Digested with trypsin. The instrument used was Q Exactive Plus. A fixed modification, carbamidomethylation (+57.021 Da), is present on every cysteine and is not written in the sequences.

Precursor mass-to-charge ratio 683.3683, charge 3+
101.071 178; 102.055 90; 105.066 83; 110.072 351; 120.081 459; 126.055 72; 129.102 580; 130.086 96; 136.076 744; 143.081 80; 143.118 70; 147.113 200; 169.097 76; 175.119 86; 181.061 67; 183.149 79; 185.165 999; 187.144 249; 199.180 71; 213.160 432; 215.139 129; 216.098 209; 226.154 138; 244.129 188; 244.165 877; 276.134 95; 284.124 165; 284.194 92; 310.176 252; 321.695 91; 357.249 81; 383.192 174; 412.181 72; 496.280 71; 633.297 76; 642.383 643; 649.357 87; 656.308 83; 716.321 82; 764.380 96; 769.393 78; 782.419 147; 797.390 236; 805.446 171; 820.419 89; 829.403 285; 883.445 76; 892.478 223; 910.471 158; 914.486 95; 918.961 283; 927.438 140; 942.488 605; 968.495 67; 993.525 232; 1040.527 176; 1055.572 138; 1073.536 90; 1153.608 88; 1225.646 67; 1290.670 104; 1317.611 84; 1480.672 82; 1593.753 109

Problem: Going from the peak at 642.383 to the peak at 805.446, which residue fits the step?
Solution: Gap of 163.063 observed, consistent with residue mass 163.063 for tyrosine (Y).

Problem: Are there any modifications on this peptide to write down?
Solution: No, none to report.

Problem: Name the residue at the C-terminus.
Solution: K, that is, lysine.

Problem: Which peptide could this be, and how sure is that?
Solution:
  TLDDRDLLITSYPGEVLK 0.99

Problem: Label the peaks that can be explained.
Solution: {"y1": 147.113, "y6": 642.383, "y6 2+": 321.695, "y7": 805.446, "y8": 892.478, "y9": 993.525, "b2": 215.139, "b6": 716.321, "b7": 829.403, "b8": 942.488, "b9": 1055.572, "y1-H2O": 129.102, "y1-NH3": 130.086, "b11-H2O": 1225.646, "a2": 187.144, "internal PGE": 284.124, "internal PGEV": 383.192, "internal PGEVL": 496.280, "immonium E": 102.055, "immonium Y": 136.076}

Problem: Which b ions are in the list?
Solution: b2, b6, b7, b8 and b9.